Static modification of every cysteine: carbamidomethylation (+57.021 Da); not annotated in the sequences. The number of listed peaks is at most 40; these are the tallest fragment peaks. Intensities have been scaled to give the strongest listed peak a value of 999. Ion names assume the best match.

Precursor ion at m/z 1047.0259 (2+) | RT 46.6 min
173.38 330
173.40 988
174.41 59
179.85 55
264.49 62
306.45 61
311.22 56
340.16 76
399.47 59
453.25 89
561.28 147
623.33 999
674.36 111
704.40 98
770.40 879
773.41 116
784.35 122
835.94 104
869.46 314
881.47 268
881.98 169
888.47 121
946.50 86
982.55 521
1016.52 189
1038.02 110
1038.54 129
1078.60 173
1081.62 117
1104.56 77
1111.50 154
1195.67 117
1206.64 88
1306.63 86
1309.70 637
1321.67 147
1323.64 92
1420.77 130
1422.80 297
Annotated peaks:
340.16,internal-PNQ
623.33,y5
770.40,y6
784.35,b7
869.46,y7
881.47,y15^2
982.55,y8
1038.02,precursor-H2O^2
1081.62,y9
1111.50,b10
1195.67,y10
1306.63,b12-NH3
1309.70,y11
1323.64,b12
1422.80,y12
Suggested sequence: SDEPNQINNVLVFPGFFR
P(correct): 99%
Modifications: none
Monoisotopic mass: 2092.0378 Da
Error: -0.3 ppm
Intensity explained: 57%
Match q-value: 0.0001
Protein match: NAD-dependent malic enzyme (FEAC_08740, A0A0D8FVY8)
Location: 383-400
Organism: Ferrimicrobium acidiphilum

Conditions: The sample originates from Ferrimicrobium acidiphilum DSM 19497. Proteolysis: trypsin. For these measurements the instrument was Orbitrap Fusion and fragmentation was done by HCD.